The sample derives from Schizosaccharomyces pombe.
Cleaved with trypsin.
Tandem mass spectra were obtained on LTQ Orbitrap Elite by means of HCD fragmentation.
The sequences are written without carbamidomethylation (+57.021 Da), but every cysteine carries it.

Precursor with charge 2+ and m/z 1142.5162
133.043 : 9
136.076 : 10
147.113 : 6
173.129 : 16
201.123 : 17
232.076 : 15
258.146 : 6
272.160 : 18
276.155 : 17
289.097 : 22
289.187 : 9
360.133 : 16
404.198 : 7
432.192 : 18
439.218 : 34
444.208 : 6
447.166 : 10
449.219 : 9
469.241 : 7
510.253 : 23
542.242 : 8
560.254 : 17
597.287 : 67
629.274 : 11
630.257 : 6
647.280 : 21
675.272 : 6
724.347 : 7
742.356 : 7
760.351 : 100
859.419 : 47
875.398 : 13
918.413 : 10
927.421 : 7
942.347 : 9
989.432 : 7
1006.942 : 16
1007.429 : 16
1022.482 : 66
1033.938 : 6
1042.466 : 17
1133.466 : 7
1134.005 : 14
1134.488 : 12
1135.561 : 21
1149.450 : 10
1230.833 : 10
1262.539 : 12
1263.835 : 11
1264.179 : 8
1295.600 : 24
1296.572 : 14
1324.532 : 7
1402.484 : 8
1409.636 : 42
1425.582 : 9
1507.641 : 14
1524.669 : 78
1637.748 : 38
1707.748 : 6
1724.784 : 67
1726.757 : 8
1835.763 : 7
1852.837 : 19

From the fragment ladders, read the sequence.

With a charge of 2+, the precursor at m/z 1142.5162 amounts to 2283.018 Da as a neutral molecule.

y-ion series, C-terminus onward, starting at 19.018 (water plus a proton):
y1 147.113: +128.095 = K
y2 276.155: +129.042 = E
y3 439.218: +163.063 = Y
y4 510.253: +71.035 = A
y5 597.287: +87.034 = S
y7 859.419: +262.132 = possibly V + Y (order not shown)
y8 1022.482: +163.063 = Y
y9 1135.561: +113.079 = L/I
y10 1295.600: +160.039 = C(+57.02)
y11 1409.636: +114.036 = N
y13 1637.748: +228.112 = possibly D + L/I, or E + V, or M + P (order not shown)
y14 1724.784: +87.036 = S
y15 1852.837: +128.053 = Q
What remains between the final y ion and the whole peptide (MH+)? 431.19 = unidentified residues

b ions, from the N-terminus, starting at a proton (1.007):
b2 201.123: +200.116 = possibly L/I + S, or T + V (order not shown)
b3 272.160: +71.037 = A
b4 432.192: +160.032 = C(+57.02)
b5 560.254: +128.062 = Q
b6 647.280: +87.026 = S
b8 875.398: +228.118 = possibly D + L/I, or E + V (order not shown)
b9 989.432: +114.034 = N
b10 1149.450: +160.018 = C(+57.02)
b11 1262.539: +113.089 = L/I
b13 1524.669: +262.130 = possibly V + Y (order not shown)

Across the two ladders, b 1524.669 to the complement of y 859.419: 99.06 = V
Across the two ladders, b 1524.669 to the complement of y 597.287: 163.08 = Y

These singly charged ions give only part of the sequence: {200.116}ACQS{228.118}NCLYVYSAYEK. L = Leu or Ile.

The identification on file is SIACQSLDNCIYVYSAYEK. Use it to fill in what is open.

SI accounts for the 200.116 gap (calc. 200.116).
LD accounts for the 228.118 gap (calc. 228.111).
Total: 2283.019 Da calculated, 2283.018 Da from the precursor.

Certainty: 99%
Ions assigned: 147.11 [y1]; 276.16 [y2]; 439.22 [y3]; 510.25 [y4]; 597.29 [y5]; 859.42 [y7]; 1022.48 [y8]; 1135.56 [y9]; 1295.60 [y10]; 1409.64 [y11]; 1637.75 [y13]; 1724.78 [y14]; 1852.84 [y15]; 1006.94 [y16++]; 1042.47 [y17++]; 201.12 [b2]; 272.16 [b3]; 432.19 [b4]; 560.25 [b5]; 647.28 [b6]; 875.40 [b8]; 989.43 [b9]; 1149.45 [b10]; 1262.54 [b11]; 1524.67 [b13]; 258.15 [y2-H2O]; 1707.75 [y14-NH3]; 918.41 [y15-NH3++]; 1033.94 [y17-NH3++]; 542.24 [b5-H2O]; 629.27 [b6-H2O]; 630.26 [b6-NH3]; 742.36 [b7-H2O]; 1507.64 [b13-NH3]; 173.13 [a2]; 404.20 [a4]; 1134.01 [p-NH3++]; 232.08 [internal-AC]; 289.10 [internal-CQ]; 360.13 [internal-ACQ]; 444.21 [internal-QSLD]; 447.17 [internal-ACQS]; 133.04 [immonium C(cam)]; 136.08 [immonium Y]